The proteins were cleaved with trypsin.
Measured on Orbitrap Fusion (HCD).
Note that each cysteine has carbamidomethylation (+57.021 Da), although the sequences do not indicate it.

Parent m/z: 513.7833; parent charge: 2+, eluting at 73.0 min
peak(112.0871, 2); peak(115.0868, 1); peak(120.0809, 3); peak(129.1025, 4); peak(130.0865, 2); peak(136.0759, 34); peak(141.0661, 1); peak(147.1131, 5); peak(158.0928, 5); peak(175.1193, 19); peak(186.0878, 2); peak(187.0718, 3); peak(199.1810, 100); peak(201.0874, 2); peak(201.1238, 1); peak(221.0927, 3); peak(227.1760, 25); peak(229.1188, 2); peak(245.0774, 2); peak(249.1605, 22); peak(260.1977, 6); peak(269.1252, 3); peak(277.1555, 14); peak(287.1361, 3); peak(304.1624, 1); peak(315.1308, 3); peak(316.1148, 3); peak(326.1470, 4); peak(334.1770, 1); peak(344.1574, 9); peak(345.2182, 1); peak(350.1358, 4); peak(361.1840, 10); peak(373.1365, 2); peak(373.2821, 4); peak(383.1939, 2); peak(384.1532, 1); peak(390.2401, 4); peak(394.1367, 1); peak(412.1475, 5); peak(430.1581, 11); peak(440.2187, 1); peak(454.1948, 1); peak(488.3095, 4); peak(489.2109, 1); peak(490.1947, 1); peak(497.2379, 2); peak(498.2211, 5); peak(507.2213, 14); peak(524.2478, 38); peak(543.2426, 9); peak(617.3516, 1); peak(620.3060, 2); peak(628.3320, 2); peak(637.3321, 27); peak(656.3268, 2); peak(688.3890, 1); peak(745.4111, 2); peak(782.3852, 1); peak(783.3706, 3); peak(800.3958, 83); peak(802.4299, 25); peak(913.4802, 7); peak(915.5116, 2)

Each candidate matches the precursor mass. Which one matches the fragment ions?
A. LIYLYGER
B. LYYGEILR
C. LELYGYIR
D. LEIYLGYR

Final answer: A, LIYLYGER. Matching the b and y ions to the spectrum gives 9 for A, 5 for B, 2 for C and 2 for D.

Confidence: very strong, 99%
Annotation: 175.12 y1 | 304.16 y2 | 361.18 y3 | 524.25 y4 | 637.33 y5 | 800.40 y6 | 913.48 y7 | 227.18 b2 | 390.24 b3 | 158.09 y1-NH3 | 287.14 y2-NH3 | 344.16 y3-NH3 | 507.22 y4-NH3 | 620.31 y5-NH3 | 782.39 y6-H2O | 783.37 y6-NH3 | 199.18 a2 | 187.07 GE internal | 221.09 YG internal | 249.16 IY-CO internal | 277.16 IY internal | 334.18 LYG internal | 350.14 YGE internal | 440.22 YLY internal | 497.24 YLYG internal | 112.09 Imm-R-NH3 | 136.08 Imm-Y